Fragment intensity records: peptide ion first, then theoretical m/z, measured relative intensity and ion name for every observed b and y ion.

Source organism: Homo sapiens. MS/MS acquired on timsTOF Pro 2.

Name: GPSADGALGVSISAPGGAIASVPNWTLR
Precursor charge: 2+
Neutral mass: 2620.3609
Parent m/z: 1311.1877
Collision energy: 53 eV
Mass,RA,label
389.251,100,y3
726.342,61,b9
786.426,60,y6
825.410,49,b10
972.526,54,y8
1112.558,68,b13
1183.595,34,b14
1227.684,60,y11
1438.780,26,y14
1596.849,37,y16
//

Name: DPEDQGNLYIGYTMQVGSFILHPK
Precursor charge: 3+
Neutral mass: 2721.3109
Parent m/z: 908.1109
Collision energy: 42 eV
Mass,RA,label
342.130,29,b3
381.224,49,y3
457.157,34,b4
494.309,40,y4
585.215,64,b5
642.237,25,b6
841.493,42,y7
869.364,69,b8
898.515,25,y8
997.583,29,y9
1069.559,100,y19++
1125.641,22,y10
1145.511,21,b10
1202.532,34,b11
1256.682,34,y11
1466.643,27,b13
//

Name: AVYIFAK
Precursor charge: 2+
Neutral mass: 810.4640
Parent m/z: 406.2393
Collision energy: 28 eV
Mass,RA,label
334.176,38,b3
365.218,100,y3
478.302,20,y4
641.366,35,y5
740.434,27,y6
//

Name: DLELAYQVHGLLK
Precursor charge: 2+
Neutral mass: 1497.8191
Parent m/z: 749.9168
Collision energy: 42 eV
Mass,RA,label
229.118,73,b2
358.161,43,b3
430.302,29,y4
471.245,53,b4
542.282,47,b5
567.361,37,y5
666.430,58,y6
794.488,41,y7
957.552,100,y8
1028.589,81,y9
1141.673,29,y10
//

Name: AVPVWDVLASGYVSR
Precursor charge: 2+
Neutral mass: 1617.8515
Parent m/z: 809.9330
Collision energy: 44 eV
Mass,RA,label
268.166,38,b3
361.219,42,y3
367.234,39,b4
524.283,40,y4
553.313,35,b5
581.304,39,y5
668.336,82,y6
668.340,41,b6
739.373,63,y7
767.409,25,b7
852.457,64,y8
951.526,18,y9
951.530,18,b9
1066.553,100,y10
1252.632,32,y11
1351.700,28,y12
1448.753,41,y13
//

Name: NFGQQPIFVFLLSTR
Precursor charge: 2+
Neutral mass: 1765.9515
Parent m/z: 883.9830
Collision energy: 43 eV
Mass,RA,label
262.119,55,b2
319.140,13,b3
363.199,62,y3
447.199,43,b4
476.283,37,y4
575.257,100,b5
589.367,26,y5
672.310,55,b6
736.435,30,y6
785.394,29,b7
835.504,48,y7
982.572,18,y8
1031.531,44,b9
1095.656,33,y9
1192.709,52,y10
1320.767,38,y11
//

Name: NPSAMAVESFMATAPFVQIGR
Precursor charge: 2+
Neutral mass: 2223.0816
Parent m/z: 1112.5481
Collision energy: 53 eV
Mass,RA,label
473.283,96,y4
671.318,61,b7
719.420,37,y6
800.361,81,b8
816.473,33,y7
887.510,34,y8
988.557,67,y9
1059.595,34,y10
1190.635,79,y11
1236.539,91,b12
1424.735,100,y13
//

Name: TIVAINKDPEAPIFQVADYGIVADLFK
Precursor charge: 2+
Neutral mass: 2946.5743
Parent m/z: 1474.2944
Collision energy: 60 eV
Mass,RA,label
385.245,94,b4
498.329,85,b5
593.329,74,y5
740.466,100,b7
855.493,68,b8
862.503,78,y8
1211.631,78,y11
//

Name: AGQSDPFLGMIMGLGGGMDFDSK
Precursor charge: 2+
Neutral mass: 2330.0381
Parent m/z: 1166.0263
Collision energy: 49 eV
Mass,RA,label
234.145,69,y2
257.124,59,b3
344.156,59,b4
459.183,42,b5
496.240,68,y4
556.236,49,b6
611.267,35,y5
703.305,41,b7
742.308,38,y6
799.329,57,y7
816.389,100,b8
856.351,44,y8
873.410,31,b9
913.372,42,y9
1004.451,39,b10
1083.478,100,y11
1117.535,76,b11
1214.518,61,y12
1248.575,34,b12
1327.602,15,y13
1418.681,42,b14
1458.643,22,y14
1515.664,15,y15
1628.748,43,y16
//

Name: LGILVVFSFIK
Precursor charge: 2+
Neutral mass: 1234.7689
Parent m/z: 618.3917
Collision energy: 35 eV
Mass,RA,label
284.197,51,b3
397.281,35,b4
407.265,30,y3
494.297,35,y4
496.349,34,b5
641.366,31,y5
740.434,10,y6
839.503,100,y7
952.587,47,y8
1065.671,25,y9
1122.692,42,y10
//

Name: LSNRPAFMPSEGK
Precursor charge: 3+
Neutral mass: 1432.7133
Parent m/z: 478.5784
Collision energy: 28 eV
Mass,RA,label
204.134,15,y2
259.134,37,y5++
315.166,25,b3
320.182,24,b6++
333.177,17,y3
393.716,30,b7++
420.209,17,y4
459.237,15,b8++
471.267,21,b4
517.262,69,y5
560.284,21,y10++
617.306,21,y11++
639.357,35,b6
648.302,29,y6
660.822,100,y12++
786.426,37,b7
795.371,13,y7
866.408,7,y8
917.466,13,b8
963.460,19,y9
1119.562,23,y10
//